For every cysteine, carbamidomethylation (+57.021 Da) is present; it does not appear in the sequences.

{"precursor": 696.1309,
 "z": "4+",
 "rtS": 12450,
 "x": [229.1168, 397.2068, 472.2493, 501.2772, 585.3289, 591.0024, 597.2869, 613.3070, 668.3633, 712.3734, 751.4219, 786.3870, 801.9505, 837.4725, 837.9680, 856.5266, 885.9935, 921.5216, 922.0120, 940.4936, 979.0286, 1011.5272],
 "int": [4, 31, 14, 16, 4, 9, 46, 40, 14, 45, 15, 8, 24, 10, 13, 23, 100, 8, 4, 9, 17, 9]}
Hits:
- HGIGTFVLDAPATGGFRIDPATVVTLR [0.90]
Modified residues: none
Chemical formula: C126H201N35O36
Theoretical neutral mass: 2780.4973 Da
Intensity explained: 77%
Cleavages seen: 9 of 26
From protein: Transcriptional regulator, GntR family (PP_3603, Q88GW4)
Residues: 79-105
Taxon: Pseudomonas putida
Neutral mass: 2780.494 Da
Residues the ladder does not order: H1-F6, G14-D19, P20-R27
Peak assignments: 885.9935 -> y17^2, 712.3734 -> b7, 613.3070 -> b6, 397.2068 -> int(LDAP), 801.9505 -> y15^2, 856.5266 -> y8, 979.0286 -> y19^2, 751.4219 -> y14^2, 837.9680 -> y16^2+i, 837.4725 -> y16^2, 1011.5272 -> b10, 940.4936 -> b9, 591.0024 -> y17^3, 921.5216 -> y18^2, 229.1168 -> int(LD)

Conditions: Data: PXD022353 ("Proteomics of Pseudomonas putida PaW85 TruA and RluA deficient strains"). The sample is from Pseudomonas putida KT2440. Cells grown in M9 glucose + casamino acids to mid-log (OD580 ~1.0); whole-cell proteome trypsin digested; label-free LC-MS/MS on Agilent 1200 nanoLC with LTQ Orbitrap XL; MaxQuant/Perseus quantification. Sample conditions: strain: PaW85 (KT2440 isogenic); material: whole cells; genotype: rluA deletion; medium: M9 glucose + casamino acids; time: mid-log phase. Digestion was done with trypsin. Source instrument: LTQ Orbitrap XL.